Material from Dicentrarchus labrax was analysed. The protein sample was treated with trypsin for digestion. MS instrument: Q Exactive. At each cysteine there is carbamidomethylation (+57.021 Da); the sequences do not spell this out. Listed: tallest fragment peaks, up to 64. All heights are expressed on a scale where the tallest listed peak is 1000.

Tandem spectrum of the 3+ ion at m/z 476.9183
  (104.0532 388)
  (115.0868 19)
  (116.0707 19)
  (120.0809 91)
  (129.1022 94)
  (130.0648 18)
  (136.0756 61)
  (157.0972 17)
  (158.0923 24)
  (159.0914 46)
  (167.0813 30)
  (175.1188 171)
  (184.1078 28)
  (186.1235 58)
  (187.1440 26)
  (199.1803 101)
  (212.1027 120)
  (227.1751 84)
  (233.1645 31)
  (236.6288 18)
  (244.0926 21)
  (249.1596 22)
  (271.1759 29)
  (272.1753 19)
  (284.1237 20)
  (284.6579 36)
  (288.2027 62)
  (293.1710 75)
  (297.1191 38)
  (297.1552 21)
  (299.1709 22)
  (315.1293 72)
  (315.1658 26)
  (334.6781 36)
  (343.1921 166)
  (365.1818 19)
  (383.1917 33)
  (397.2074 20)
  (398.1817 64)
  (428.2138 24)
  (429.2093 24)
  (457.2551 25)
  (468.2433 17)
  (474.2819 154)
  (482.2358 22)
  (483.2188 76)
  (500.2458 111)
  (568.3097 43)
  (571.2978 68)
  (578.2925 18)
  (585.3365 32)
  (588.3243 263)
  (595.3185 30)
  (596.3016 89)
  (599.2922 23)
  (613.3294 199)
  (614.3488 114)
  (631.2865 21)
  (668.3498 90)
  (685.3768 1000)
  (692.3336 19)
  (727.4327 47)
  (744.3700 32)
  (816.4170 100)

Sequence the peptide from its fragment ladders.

The neutral mass is 1427.733 Da for the 3+ precursor at m/z 476.9183.

y series read C-terminus first; origin at water plus a proton (19.018):
y1 175.1188: +156.1010 = R
y2 288.2027: +113.0839 = L/I
y3 474.2819: +186.0792 = W
y4 588.3243: +114.0424 = N
y5 685.3768: +97.0525 = P
y6 816.4170: +131.0402 = M
End of the y ladder to MH+: 612.32 = a gap (residues unknown)

b ladder as read from the N-terminus, with a proton (1.007) as the base:
b2 186.1235: +185.1162 = maybe G + K; order not shown
b3 315.1658: +129.0423 = E
b4 429.2093: +114.0435 = N
b5 500.2458: +71.0365 = A
b6 613.3294: +113.0836 = L/I
b7 744.3700: +131.0406 = M

Result: <185.1162>ENALMPNWLR, incomplete where a mass is shown. L is written for L/I.

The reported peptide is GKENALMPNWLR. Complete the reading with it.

GK weighs 185.116, for the gap of 185.1162.
Total: 1427.734 Da calculated, 1427.733 Da from the precursor.

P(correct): 99%
Ions assigned: 104.0532 = M immonium, 158.0923 = y1-NH3, 159.0914 = W immonium, 175.1188 = y1, 184.1078 = int. PN-CO, 186.1235 = b2, 212.1027 = int. PN, 244.0926 = int. EN, 271.1759 = y2-NH3, 288.2027 = y2, 297.1191 = int. ENA-H2O, 297.1552 = b3-H2O, 299.1709 = int. NAL, 315.1293 = int. ENA, 315.1658 = b3, 334.6781 = y5-NH3++, 343.1921 = y5++, 398.1817 = int. PNW, 428.2138 = int. ENAL, 429.2093 = b4, 457.2551 = y3-NH3, 474.2819 = y3, 482.2358 = b5-H2O, 483.2188 = b5-NH3, 500.2458 = b5, 571.2978 = y4-NH3, 585.3365 = a6, 588.3243 = y4, 595.3185 = b6-H2O, 596.3016 = b6-NH3, 613.3294 = b6, 668.3498 = y5-NH3, 685.3768 = y5, 744.3700 = b7, 816.4170 = y6